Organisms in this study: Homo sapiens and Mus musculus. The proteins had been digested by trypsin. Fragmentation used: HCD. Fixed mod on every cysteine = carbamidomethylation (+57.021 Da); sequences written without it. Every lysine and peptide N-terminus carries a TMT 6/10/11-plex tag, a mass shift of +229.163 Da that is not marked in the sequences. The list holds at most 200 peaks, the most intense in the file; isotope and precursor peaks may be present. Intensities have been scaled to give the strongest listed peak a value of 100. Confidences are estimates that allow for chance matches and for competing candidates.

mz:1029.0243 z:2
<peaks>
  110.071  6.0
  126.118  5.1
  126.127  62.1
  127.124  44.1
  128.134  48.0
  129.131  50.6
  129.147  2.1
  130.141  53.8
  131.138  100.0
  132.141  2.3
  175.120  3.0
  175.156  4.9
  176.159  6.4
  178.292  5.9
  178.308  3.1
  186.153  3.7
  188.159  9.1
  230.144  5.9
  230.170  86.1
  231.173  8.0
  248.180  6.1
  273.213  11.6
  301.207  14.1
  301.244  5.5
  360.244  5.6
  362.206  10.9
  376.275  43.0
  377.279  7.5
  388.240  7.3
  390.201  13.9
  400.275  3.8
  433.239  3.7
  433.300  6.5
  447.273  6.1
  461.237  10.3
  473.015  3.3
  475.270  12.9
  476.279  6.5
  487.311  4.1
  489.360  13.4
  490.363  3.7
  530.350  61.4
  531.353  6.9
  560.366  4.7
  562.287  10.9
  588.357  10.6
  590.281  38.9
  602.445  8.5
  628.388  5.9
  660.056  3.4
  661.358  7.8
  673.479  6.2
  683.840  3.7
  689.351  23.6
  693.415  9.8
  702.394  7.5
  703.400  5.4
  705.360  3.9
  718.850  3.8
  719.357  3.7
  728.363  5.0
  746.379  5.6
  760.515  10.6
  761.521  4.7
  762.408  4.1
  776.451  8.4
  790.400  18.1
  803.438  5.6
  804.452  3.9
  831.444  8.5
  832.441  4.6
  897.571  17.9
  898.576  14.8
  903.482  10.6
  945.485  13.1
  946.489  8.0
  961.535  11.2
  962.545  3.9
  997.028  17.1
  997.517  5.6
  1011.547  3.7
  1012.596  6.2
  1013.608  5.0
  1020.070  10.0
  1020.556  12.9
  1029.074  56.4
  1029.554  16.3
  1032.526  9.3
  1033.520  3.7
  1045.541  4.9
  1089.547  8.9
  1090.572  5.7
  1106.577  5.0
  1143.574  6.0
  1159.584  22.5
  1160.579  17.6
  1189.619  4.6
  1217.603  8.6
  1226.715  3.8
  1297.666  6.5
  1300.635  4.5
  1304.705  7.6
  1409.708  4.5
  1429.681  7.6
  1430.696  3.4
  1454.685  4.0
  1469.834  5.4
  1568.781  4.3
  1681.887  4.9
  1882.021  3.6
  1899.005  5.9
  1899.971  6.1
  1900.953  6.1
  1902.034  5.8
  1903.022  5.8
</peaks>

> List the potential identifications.
1. CAEVTLEGQM(ox)YPGK: 0.99

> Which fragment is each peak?
- reporter ion, 131.14
- whole tag, 230.17
- reporter ion, 126.13
- y3, 530.35
- reporter ion, 130.14
- reporter ion, 129.13
- reporter ion, 128.13
- reporter ion, 127.12
- y1, 376.28
- b3, 590.28
- b4, 689.35
- b5, 790.40
- prec-CH4SO²⁺, 997.03
- b1, 390.20
- y7-CH4SO, 961.54
- a1, 362.21
- a3, 562.29
- b6, 903.48
- b2, 461.24
- y4, 693.42
- b7, 1032.53
- b8, 1089.55
- b9, 1217.60
- y5-CH4SO, 776.45
- whole tag 13C, 231.17
- a4, 661.36
- y10-CH4SO, 1304.71
- y1 13C, 377.28
- y3 13C, 531.35
- y2, 433.30
- y8-CH4SO, 1090.57
- reporter ion, 126.12
- b10-CH4SO, 1300.64
- a5, 762.41
- y7-CH4SO 13C, 962.55
- a2, 433.24
- reporter ion 13C, 132.14

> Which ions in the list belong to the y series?
y1, y2, y3 and y4.

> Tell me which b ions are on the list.
b1, b2, b3, b4, b5, b6, b7, b8 and b9.